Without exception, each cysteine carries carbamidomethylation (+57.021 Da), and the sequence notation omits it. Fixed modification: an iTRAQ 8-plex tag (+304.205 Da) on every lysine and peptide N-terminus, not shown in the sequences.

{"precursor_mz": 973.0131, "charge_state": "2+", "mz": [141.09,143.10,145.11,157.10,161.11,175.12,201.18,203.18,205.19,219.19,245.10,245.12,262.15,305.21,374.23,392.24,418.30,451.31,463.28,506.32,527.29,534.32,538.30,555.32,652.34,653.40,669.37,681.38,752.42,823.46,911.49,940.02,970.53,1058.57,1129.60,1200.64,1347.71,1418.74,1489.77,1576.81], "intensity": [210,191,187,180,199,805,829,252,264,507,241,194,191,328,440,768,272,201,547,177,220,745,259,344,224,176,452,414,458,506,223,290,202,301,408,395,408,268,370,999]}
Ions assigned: 175.12 = y1 +R | 262.15 = y2 +S | 392.24 = b1 +S | 463.28 = b2 +A | 534.32 = b3 +A | 681.38 = b4 +F | 752.42 = b5 +A | 823.46 = b6 +A | 970.53 = b7 +F | 245.12 = y2-17 | 555.32 = y5-64 | 669.37 = y6-64 | 911.49 = y8-64 | 1129.60 = y10-64 | 1200.64 = y11-64 | 1418.74 = y13-64 | 1489.77 = y14-64 | 506.32 = a3 | 305.21 = intact tag
Ranking:
  SAAFAAFLENPM(+15.99)ISR	0.99
Mods: oxidation on M12
Molecular formula: C80[13C]7H137N22[15N]O25S
Monoisotopic mass: 1944.0082 Da
Intensity explained: 53%
Backbone bonds with an ion: 9 of 14
From protein: ATP synthase subunit O, mitochondrial (PTTT1_LOCUS46706, A0A8J9SHL9)

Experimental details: Origin (species): Phaeodactylum tricornutum. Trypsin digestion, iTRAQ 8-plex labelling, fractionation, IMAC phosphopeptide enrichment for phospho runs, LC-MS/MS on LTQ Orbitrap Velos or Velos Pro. Sample details: material: cells. The digesting enzyme was trypsin. The instrument used was LTQ Orbitrap Velos.